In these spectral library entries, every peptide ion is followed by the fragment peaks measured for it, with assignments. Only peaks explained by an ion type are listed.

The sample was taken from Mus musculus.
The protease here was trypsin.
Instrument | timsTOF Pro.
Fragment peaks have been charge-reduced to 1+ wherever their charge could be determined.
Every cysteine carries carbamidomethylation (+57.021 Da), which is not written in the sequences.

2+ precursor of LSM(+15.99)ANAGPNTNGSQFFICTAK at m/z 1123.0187
479.227/4(y4) 587.250/2(b6-NH3) 592.317/2(y5) 604.273/5(b6) 644.271/2(b7-NH3) 661.296/3(b7) 739.377/3(y6) 886.446/1(y7) 1087.482/1(b11) 1826.844/2(y17)
2044.926/3(y19) 2131.956/1(y20) 2245.031/100(p)
Posterior probability: 99%

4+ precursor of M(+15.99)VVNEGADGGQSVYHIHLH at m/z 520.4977
247.109/14(b2) 330.138/10(internal GGQS) 346.177/20(b3) 406.217/52(y3) 432.228/16(a4) 434.205/20(y16(4+)) 460.222/88(b4) 494.260/17(y8-H2O(2+)) 503.265/19(y8(2+)) 525.266/30(b5-CH4SO)
558.293/24(y9-H2O(2+)) 587.295/16(y10-NH3(2+)) 628.280/15(b6-H2O) 629.262/41(b6-NH3) 646.283/80(b6) 656.361/47(y5) 819.423/64(y6) 1005.527/35(y8) 1133.592/21(y9) 1190.596/25(y10)
1247.625/15(y11) 1345.638/21(y12-NH3) 1362.652/100(y12) 1433.683/16(y13) 1490.711/30(y14)
Posterior probability: 99%